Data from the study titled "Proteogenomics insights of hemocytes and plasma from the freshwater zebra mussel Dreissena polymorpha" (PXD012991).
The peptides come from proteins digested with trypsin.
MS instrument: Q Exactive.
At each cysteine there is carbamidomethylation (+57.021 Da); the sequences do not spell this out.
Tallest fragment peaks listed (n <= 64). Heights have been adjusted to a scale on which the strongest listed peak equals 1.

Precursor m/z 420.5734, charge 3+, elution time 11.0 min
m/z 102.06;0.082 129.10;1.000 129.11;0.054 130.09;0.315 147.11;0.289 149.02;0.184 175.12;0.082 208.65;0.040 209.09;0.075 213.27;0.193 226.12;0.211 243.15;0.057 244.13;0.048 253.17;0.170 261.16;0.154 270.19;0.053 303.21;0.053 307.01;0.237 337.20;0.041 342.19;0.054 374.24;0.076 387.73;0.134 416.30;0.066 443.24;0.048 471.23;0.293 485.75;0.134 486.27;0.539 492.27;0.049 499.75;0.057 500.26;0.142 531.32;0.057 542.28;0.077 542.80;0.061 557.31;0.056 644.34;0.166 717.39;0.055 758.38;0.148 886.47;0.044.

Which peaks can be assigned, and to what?
147.11 is y1 +K, 261.16 is y2 +N, 374.24 is y3 +I, 337.20 is y6^2 +GNK, 387.73 is y7^2 +T, 270.19 is b2 +LR, 486.27 is b4 +TD, 644.34 is b6 +TG, 758.38 is b7 +N, 886.47 is b8 +K, 557.31 is b10^2 +IN, 129.10 is y1-H2O, 130.09 is y1-NH3, 243.15 is y2-H2O, 244.13 is y2-NH3, 253.17 is b2-NH3, 129.11 is Imm-R

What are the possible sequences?
LRTDTGNKINK [confident]